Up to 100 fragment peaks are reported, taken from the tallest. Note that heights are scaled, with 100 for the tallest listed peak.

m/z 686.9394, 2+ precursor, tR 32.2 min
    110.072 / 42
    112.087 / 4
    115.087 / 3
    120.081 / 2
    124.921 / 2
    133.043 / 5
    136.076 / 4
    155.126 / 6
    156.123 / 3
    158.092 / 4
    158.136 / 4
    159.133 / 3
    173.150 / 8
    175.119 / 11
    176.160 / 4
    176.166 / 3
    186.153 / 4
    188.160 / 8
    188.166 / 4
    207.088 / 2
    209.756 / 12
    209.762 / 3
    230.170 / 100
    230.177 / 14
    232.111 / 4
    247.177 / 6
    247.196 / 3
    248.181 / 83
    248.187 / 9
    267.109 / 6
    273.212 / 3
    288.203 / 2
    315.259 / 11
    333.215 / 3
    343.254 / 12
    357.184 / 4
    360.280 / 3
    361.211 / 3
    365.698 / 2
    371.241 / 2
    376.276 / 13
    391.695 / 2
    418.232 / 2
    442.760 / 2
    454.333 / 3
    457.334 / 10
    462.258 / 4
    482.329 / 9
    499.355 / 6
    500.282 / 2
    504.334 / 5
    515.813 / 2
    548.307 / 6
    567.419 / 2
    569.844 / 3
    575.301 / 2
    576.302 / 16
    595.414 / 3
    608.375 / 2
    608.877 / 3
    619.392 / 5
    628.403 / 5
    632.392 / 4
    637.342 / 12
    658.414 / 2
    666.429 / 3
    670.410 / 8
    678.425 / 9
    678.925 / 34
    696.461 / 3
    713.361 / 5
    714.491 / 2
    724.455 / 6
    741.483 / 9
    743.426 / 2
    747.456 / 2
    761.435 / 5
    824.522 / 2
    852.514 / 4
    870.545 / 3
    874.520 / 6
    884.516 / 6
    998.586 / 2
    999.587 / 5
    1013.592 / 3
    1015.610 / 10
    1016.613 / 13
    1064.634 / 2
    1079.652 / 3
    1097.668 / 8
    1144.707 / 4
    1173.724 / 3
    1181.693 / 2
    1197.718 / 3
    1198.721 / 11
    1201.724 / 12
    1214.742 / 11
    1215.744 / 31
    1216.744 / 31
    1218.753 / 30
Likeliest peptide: (tmt)-LRLEQQK(tmt) [strong]
Calculated monoisotopic mass: 1371.8604 Da
Explained intensity: 26%
Protein: Golgi resident protein GCP60 (ACBD3, Q9H3P7)
Taxon: Homo sapiens
Observed mass: 1371.864 Da
Stretches of unproven order: none
Annotated peaks: 112.087 (Imm-R-NH3); 230.170 (cleaved tag); 315.259 (a1); 343.254 (b1); 371.241 (b4²⁺); 376.276 (y1); 482.329 (b2-NH3); 499.355 (b2); 504.334 (y2); 515.813 (y6²⁺); 595.414 (b3-NH3); 632.392 (y3); 678.425 (parent-NH3²⁺); 724.455 (b4-NH3); 741.483 (b4); 743.426 (y4-H2O); 761.435 (y4); 852.514 (b5-NH3); 874.520 (y5); 1013.592 (y6-NH3)

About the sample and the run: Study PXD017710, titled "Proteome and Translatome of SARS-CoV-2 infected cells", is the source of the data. The analysed material came from Homo sapiens. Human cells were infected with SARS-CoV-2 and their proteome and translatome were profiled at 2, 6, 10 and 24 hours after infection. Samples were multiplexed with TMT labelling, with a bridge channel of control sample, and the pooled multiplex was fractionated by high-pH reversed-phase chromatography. Sample conditions: run type: fraction series; material: cells; fraction: 6. For digestion, trypsin was used. MS2 spectra: HCD, acquired on Q Exactive HF.